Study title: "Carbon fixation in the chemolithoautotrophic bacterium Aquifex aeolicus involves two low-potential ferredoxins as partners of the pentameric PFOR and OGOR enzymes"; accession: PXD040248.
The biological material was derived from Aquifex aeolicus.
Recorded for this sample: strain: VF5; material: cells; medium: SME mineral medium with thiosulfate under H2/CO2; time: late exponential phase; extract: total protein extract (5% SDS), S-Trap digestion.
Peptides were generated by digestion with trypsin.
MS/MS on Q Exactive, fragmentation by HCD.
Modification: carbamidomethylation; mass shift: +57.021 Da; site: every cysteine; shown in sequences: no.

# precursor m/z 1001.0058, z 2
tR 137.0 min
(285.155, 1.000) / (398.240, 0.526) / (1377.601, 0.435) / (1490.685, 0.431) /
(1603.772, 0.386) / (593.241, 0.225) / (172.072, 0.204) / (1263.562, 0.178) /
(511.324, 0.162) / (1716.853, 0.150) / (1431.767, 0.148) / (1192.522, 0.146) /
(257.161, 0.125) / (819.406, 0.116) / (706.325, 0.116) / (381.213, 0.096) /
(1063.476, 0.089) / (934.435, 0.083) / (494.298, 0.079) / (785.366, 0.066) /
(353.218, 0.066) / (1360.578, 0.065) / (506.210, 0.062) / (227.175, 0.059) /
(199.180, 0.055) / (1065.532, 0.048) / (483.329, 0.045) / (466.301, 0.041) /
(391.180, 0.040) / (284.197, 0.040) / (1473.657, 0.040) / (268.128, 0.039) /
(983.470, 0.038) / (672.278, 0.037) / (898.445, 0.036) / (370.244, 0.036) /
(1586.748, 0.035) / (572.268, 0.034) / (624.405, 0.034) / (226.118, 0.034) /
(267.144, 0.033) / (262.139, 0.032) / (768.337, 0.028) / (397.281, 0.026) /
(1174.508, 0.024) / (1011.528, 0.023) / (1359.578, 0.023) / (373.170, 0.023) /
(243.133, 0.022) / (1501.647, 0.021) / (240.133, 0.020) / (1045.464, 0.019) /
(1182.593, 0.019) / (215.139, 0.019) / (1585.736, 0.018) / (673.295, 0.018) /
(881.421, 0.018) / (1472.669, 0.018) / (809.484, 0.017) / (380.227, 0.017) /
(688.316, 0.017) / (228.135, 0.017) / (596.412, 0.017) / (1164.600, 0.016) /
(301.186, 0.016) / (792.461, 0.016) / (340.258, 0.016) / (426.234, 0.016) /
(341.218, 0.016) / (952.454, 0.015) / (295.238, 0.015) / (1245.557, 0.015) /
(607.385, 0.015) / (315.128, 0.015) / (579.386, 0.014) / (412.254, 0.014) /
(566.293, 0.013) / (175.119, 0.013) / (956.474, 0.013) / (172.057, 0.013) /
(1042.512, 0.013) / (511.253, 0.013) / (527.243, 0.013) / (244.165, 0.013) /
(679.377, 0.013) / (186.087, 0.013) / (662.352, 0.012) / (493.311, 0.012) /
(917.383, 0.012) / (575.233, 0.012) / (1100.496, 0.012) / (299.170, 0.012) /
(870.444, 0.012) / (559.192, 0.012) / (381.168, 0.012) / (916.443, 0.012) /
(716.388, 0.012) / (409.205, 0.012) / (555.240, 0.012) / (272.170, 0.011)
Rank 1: NGLIIINAEEDLLSDEDK
Certainty: confident, 99%
Modifications: none | Calculated monoisotopic mass: 1999.9950 Da | Share of listed intensity explained: 83% | Backbone bonds with an ion: 15 of 17 | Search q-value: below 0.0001 | Source protein: Ferredoxin oxidoreductase gamma subunit (forG1, O67256) | Location: 102-119 | Species: Aquifex aeolicus | Precursor neutral mass: 1999.997 Da | Stretches of unproven order: N1-G2, D17-K18
Ions assigned: y2 (262.139) | y3 (391.180) | y4 (506.210) | y5 (593.241) | y6 (706.325) | y7 (819.406) | y8 (934.435) | y9 (1063.476) | y10 (1192.522) | y11 (1263.562) | y12 (1377.601) | y13 (1490.685) | y14 (1603.772) | y15 (1716.853) | b2 (172.072) | b3 (285.155) | b4 (398.240) | b5 (511.324) | b6 (624.405) | b8 (809.484) | b11 (1182.593) | y3-18 (373.170) | y5-18 (575.233) | y6-18 (688.316) | y9-18 (1045.464) | y10-18 (1174.508) | y11-18 (1245.557) | y12-17 (1360.578) | y13-18 (1472.669) | y13-17 (1473.657) | y14-17 (1586.748) | b3-18 (267.144) | b3-17 (268.128) | b4-18 (380.227) | b4-17 (381.213) | b5-18 (493.311) | b5-17 (494.298) | b6-17 (607.385) | b8-17 (792.461) | a3 (257.161) | a4 (370.244) | a5 (483.329) | a6 (596.412) | int NA (186.087) | int LI-28 (199.180) | int LI (227.175) | int IN (228.135) | int GLI (284.197) | int INA (299.170) | int NAE (315.128) | int LII (340.258) | int IIN (341.218) | int GLII (397.281) | int IINA (412.254)